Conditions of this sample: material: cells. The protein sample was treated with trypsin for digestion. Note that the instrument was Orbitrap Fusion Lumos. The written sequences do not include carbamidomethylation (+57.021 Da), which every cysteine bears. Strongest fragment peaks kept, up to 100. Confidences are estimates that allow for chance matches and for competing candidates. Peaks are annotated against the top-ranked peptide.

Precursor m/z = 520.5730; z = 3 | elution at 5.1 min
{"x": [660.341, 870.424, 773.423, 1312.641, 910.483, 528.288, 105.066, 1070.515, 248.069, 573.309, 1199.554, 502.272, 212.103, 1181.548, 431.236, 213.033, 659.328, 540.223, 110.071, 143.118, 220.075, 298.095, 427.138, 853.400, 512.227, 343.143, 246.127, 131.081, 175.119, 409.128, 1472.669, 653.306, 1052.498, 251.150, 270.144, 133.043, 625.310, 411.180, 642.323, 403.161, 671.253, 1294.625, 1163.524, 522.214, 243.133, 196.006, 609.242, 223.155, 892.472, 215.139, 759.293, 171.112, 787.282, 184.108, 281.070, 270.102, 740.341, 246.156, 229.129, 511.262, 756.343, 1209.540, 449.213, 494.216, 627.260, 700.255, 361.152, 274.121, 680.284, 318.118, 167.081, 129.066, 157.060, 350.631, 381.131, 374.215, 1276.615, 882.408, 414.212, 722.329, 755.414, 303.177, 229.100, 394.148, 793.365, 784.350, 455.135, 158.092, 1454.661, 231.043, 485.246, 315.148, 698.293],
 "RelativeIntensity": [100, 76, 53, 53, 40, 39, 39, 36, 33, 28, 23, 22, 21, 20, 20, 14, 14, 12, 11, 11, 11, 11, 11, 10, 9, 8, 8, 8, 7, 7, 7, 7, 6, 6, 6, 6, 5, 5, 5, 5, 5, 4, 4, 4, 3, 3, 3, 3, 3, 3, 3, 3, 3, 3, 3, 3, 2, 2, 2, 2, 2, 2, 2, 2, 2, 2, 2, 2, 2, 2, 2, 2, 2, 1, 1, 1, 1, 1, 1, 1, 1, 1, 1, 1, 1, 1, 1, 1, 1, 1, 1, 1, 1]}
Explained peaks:
y1: 175.119
y2: 246.156
y3: 374.215
y4: 431.236
y5: 502.272
y6: 573.309
y7: 660.341
y8: 773.423
y9: 910.483
y10: 1070.515
y11: 1199.554
y12: 1312.641
y13: 1472.669
b2: 248.069
b3: 361.152
b6: 787.282
b6^2+: 394.148
y1-NH3: 158.092
y2-NH3: 229.129
y4-NH3: 414.212
y5-NH3: 485.246
y8-H2O: 755.414
y9-H2O: 892.472
y10-H2O: 1052.498
y11-H2O: 1181.548
y12-H2O: 1294.625
y13-H2O: 1454.661
b3-H2O: 343.143
a2: 220.075
a6: 759.293
internal AG: 129.066
internal IE-CO: 215.139
internal HL-CO: 223.155
internal IE: 243.133
internal CI-CO: 246.127
internal HL: 251.150
internal CH-CO: 270.102
internal CI: 274.121
internal CH: 298.095
internal CIE: 403.161
internal ECH-H2O: 409.128
internal CHL: 411.180
internal ECH: 427.138
internal IECH: 540.223
imm(H): 110.071
imm(C(cam)): 133.043
Leading candidate: SCIECHLSAAGQAR
How sure: confident, 99%
Formula: C61H102N22O22S2
Intensity explained: 64%
Bond coverage: 13 of 13
Precursor neutral mass: 1558.697 Da
Order not fixed by the main ion series: none